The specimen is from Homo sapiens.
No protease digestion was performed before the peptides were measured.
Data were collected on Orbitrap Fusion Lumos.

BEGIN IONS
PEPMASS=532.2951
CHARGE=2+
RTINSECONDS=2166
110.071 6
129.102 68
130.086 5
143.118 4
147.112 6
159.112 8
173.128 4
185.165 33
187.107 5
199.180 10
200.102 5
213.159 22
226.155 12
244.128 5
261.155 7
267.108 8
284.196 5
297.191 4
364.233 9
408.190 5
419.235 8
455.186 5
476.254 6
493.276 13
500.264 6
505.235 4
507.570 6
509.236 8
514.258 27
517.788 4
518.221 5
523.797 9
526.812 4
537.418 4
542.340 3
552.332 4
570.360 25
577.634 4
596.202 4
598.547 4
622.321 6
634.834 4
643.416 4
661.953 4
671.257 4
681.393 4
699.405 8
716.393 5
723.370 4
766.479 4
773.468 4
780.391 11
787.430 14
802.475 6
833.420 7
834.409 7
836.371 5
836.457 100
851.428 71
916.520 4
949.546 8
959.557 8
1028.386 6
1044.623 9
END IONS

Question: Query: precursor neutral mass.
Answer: With 1.00728 as the proton mass, (m/z − 1.00728) × 2 = 1062.576 Da.

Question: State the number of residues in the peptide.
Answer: It has 10 residues.

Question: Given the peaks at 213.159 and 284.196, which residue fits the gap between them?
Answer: Here the gap is 71.037, a match for alanine (A) with its residue mass of 71.037.

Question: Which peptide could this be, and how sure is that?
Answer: IVAGTLTNKM[+15.9949] (0.99)

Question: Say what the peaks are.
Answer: 185.165 is a2; 213.159 is b2; 284.196 is b3; 408.190 is y3; 509.236 is y4; 622.321 is y5; 716.393 is y7-CH4SO; 723.370 is y6; 780.391 is y7; 787.430 is y8-CH4SO; 833.420 is y8-H2O; 851.428 is y8

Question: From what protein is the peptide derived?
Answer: NADH dehydrogenase [ubiquinone] iron-sulfur protein 7, mitochondrial (NDUFS7, O75251), residues 121 to 130.

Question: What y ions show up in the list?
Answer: y3, y4, y5, y6, y7 and y8.